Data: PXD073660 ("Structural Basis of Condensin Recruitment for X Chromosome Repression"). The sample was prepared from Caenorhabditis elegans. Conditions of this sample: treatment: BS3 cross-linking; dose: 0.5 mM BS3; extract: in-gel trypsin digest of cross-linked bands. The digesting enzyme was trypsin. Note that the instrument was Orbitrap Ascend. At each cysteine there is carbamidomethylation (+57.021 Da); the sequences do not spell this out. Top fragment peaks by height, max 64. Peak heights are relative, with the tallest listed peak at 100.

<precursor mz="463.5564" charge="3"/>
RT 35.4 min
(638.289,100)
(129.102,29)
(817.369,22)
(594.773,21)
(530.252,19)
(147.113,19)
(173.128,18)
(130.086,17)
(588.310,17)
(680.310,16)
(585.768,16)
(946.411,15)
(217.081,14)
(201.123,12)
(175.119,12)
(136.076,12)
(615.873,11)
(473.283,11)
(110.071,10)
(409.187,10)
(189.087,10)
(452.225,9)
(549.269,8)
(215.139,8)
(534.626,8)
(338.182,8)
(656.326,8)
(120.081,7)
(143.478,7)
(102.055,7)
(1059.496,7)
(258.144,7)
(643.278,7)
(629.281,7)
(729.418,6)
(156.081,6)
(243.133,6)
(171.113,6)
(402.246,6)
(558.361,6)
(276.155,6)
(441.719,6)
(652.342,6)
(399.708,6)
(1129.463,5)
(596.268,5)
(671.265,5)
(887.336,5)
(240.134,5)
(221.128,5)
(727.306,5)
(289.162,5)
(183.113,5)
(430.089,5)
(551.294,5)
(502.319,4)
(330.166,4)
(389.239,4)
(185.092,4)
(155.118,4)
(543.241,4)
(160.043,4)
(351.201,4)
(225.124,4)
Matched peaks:
147.113 → y1
276.155 → y2
389.239 → y3
549.269 → y4
680.310 → y5
817.369 → y6
409.187 → y6(2+)
946.411 → y7
1059.496 → y8
530.252 → y8(2+)
594.773 → y9(2+)
638.289 → y10(2+)
201.123 → b2
330.166 → b3
129.102 → y1-H2O
130.086 → y1-NH3
258.144 → y2-H2O
585.768 → y9-H2O(2+)
629.281 → y10-H2O(2+)
183.113 → b2-H2O
173.128 → a2
189.087 → internal-SE-CO
215.139 → internal-EL-CO
217.081 → internal-SE
225.124 → internal-EL-H2O
243.133 → internal-EL
102.055 → imm. E
110.071 → imm. H
Rank 1: LSELEHMCLEK
Confidence: almost certain, 99%
Molecular formula: C58H97N15O20S2
Calculated mass: 1387.6476 Da
Error: -0.1 ppm
Intensity explained: 64%
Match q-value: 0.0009
From protein: Chromosome condensation protein dpy-27 (dpy-27, P48996)
Protein positions: 953-963
Protein's organism: Caenorhabditis elegans
Observed mass: 1387.647 Da
Residues the ladder does not order: none